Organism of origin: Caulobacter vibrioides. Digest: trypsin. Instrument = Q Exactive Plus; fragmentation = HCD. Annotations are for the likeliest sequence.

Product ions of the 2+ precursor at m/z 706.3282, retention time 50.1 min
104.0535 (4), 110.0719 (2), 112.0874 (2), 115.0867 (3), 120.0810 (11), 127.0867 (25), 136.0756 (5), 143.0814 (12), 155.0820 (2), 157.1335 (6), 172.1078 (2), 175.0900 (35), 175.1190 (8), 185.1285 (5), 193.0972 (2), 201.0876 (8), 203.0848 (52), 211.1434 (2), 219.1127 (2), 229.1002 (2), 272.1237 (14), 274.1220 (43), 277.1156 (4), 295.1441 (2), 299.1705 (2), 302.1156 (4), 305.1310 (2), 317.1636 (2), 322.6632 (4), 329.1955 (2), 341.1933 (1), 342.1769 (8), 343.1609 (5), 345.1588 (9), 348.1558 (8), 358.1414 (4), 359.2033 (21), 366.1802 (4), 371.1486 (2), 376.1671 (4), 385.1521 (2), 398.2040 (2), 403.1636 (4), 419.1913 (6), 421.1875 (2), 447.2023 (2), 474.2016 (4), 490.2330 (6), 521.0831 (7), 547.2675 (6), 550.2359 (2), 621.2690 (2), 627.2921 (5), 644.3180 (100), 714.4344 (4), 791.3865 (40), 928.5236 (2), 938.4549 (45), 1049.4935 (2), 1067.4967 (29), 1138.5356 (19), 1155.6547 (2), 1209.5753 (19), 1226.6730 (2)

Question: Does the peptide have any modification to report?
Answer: The answer is no.

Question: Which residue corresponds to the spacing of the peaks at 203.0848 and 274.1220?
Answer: The residue matching the gap of 71.0372 is alanine (A), residue mass 71.0371.

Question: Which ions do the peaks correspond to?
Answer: 104.05 (imm M), 112.09 (imm R-NH3), 115.09 (int(AA-CO)), 120.08 (imm F), 127.09 (int(PG-CO)), 143.08 (int(AA)), 155.08 (int(PG)), 175.09 (a2), 175.12 (y1), 201.09 (int(AE)), 203.08 (b2), 229.10 (int(MP)), 272.12 (int(AAE)), 274.12 (b3), 277.12 (int(EF)), 295.14 (int(FF)), 317.16 (a4), 322.66 (y6^2), 341.19 (y3-H2O), 342.18 (y3-NH3), 345.16 (b4), 348.16 (int(AEF)), 359.20 (y3), 403.16 (int(MAAE)), 419.19 (int(AAEF)), 474.20 (b5), 547.27 (y5), 621.27 (b6), 627.29 (y6-NH3), 644.32 (y6), 791.39 (y7), 938.45 (y8), 1049.49 (y9-H2O), 1067.50 (y9), 1138.54 (y10), 1209.58 (y11)

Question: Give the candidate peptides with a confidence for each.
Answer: AMAAEFFPGMPSR, 0.99

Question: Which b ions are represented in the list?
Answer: b2, b3, b4, b5 and b6.